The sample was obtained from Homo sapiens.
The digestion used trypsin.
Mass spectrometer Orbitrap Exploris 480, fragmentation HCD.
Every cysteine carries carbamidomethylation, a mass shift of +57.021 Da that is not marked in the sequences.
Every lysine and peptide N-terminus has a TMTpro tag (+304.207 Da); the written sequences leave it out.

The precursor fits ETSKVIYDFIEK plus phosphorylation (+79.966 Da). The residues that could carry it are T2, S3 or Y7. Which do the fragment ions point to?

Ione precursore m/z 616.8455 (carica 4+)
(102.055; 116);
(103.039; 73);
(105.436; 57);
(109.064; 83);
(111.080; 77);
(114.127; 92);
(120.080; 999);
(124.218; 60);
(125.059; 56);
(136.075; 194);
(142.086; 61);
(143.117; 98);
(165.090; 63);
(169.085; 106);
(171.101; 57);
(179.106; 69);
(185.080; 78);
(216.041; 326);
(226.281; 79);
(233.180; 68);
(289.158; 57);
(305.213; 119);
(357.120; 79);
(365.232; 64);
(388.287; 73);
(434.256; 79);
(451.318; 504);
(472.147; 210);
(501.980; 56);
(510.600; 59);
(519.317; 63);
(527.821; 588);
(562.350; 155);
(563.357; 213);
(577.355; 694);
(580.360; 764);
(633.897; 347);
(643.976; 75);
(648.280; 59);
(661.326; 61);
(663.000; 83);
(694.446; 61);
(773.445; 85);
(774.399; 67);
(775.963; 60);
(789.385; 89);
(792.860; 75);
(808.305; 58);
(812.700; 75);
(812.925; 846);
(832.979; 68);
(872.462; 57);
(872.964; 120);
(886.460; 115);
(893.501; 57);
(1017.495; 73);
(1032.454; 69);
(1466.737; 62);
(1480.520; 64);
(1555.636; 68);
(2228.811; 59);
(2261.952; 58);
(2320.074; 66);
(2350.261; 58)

ion(s): b4^2+ at 527.821, b5^2+ at 577.355 and b6^2+ at 633.897 | fits: Y7 | does not fit: S3. It is Y7, and not T2, that fits b4^2+ at 527.821, b5^2+ at 577.355 and b6^2+ at 633.897. The modification resides on Y7; written in full, ETSKVIY[Phospho]DFIEK.

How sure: firm, 99%
Annotation: y1 (451.318), y2 (580.360), b1 (434.256), b4^2+ (527.821), b5^2+ (577.355), b6^2+ (633.897), b8^2+ (812.925), b9^2+ (886.460), y2-H2O (562.350), internal IY[Phospho] (357.120), internal IY[Phospho]D (472.147), imm. E (102.055), imm. F (120.080), imm. Y (136.075), imm. Y(ph) (216.041), cleaved tag (305.213)